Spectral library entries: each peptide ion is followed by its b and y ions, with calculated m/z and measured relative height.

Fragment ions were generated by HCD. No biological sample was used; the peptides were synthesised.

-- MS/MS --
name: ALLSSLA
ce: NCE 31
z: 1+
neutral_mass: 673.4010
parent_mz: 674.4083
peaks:
185.1284 (100) <b2>,
298.2125 (75) <b3>,
385.2445 (42) <b4>,
472.2766 (41) <b5>,
203.1390 (25) <y2>,
377.2031 (15) <y4>,
290.1711 (11) <y3>

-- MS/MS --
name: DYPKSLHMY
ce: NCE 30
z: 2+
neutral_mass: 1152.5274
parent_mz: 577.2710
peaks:
438.2258 (100) <y7++>,
875.4444 (44) <y7>,
421.2138 (34) <b7++>,
313.1216 (19) <y2>,
841.4203 (18) <b7>,
279.0975 (13) <b2>,
519.7575 (13) <y8++>,
450.1806 (12) <y3>,
650.2966 (12) <y5>,
778.3916 (12) <y6>,
704.3614 (7) <b6>,
486.7340 (5) <b8++>,
182.0812 (4) <y1>,
389.6995 (4) <y6++>

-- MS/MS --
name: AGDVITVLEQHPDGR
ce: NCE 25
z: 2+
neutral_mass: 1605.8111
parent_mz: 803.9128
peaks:
951.4643 (100) <y8>,
444.2201 (99) <y4>,
1151.5803 (98) <y10>,
838.3802 (62) <y7>,
343.1612 (53) <b4>,
1163.6055 (52) <b11>,
581.2791 (51) <y5>,
232.1404 (43) <y2>,
709.3376 (37) <y6>,
1050.5327 (36) <y9>,
244.0928 (22) <b3>,
557.2930 (20) <b6>,
656.3614 (17) <b7>,
1264.6644 (16) <y11>,
632.8359 (15) <y11++>,
682.3701 (15) <y12++>,
175.1190 (9) <y1>

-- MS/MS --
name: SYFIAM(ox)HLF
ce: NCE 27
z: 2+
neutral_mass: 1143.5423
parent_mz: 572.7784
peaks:
894.4542 (100) <y7>,
251.1026 (85) <b2>,
634.3018 (82) <y5>,
747.3858 (65) <y6>,
398.1711 (53) <b3>,
416.2292 (25) <y3>,
447.7307 (22) <y7++>,
563.2646 (17) <y4>,
582.2922 (17) <b5>,
166.0863 (13) <y1>,
511.2551 (5) <b4>,
529.2624 (5) <y8++>,
866.3865 (5) <b7>,
979.4706 (5) <b8>,
279.1703 (3) <y2>,
374.1965 (3) <y6++>

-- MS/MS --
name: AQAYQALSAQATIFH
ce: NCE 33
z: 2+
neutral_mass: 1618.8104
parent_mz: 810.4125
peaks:
200.1030 (100) <b2>,
271.1401 (84) <b3>,
303.1452 (38) <y2>,
156.0768 (34) <y1>,
434.2034 (19) <b4>,
874.4418 (19) <y8>,
1058.5629 (14) <y10>,
136.0737 (13) <Y immonium>,
517.2769 (13) <y4>,
416.2292 (12) <y3>,
588.3140 (12) <y5>,
987.5258 (12) <y9>,
787.4097 (8) <y7>,
633.2991 (5) <b6>,
716.3726 (5) <y6>,
1186.6215 (5) <y11>,
1349.6848 (4) <y12>,
1420.7219 (4) <y13>,
562.2620 (3) <b5>,
746.3832 (1) <b7>,
833.4152 (1) <b8>

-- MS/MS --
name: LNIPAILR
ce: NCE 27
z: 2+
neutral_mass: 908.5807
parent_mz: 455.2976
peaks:
569.3770 (100) <y5>,
228.1343 (70) <b2>,
682.4610 (14) <y6>,
285.1921 (11) <y5++>,
472.3242 (7) <y4>,
341.2183 (5) <b3>,
796.5040 (5) <y7>,
341.7342 (3) <y6++>,
175.1190 (2) <y1>,
288.2030 (1) <y2>,
401.2871 (1) <y3>

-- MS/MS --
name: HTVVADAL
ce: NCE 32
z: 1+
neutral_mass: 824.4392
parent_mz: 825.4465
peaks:
239.1139 (100) <b2>,
338.1823 (43) <b3>,
437.2507 (38) <b4>,
623.3148 (34) <b6>,
508.2878 (26) <b5>,
694.3519 (17) <b7>